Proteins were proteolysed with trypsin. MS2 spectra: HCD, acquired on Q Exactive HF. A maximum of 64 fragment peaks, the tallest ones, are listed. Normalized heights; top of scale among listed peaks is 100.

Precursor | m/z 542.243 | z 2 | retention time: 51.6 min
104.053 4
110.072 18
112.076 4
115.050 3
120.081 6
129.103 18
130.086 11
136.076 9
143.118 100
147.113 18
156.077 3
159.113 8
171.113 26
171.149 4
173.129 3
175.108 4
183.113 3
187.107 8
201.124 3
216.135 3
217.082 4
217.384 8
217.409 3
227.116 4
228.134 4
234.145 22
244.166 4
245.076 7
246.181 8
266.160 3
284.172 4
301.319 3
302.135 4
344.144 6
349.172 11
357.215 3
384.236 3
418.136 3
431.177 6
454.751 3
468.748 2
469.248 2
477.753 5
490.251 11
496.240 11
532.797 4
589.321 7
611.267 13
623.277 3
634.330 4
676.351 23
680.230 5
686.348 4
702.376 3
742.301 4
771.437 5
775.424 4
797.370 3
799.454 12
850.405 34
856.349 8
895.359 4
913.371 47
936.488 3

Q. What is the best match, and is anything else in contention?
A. GLGGGMDFDSK
Confidence in the match: high, 99%

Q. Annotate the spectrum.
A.
* 147.113 = y1
* 234.145 = y2
* 349.172 = y3
* 496.240 = y4
* 611.267 = y5
* 742.301 = y6
* 856.349 = y8
* 913.371 = y9
* 171.113 = b2
* 228.134 = b3
* 129.103 = y1-H2O
* 130.086 = y1-NH3
* 216.135 = y2-H2O
* 895.359 = y9-H2O
* 143.118 = a2
* 115.050 = internal-GG
* 104.053 = immonium M
* 120.081 = immonium F

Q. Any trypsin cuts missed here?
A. Zero.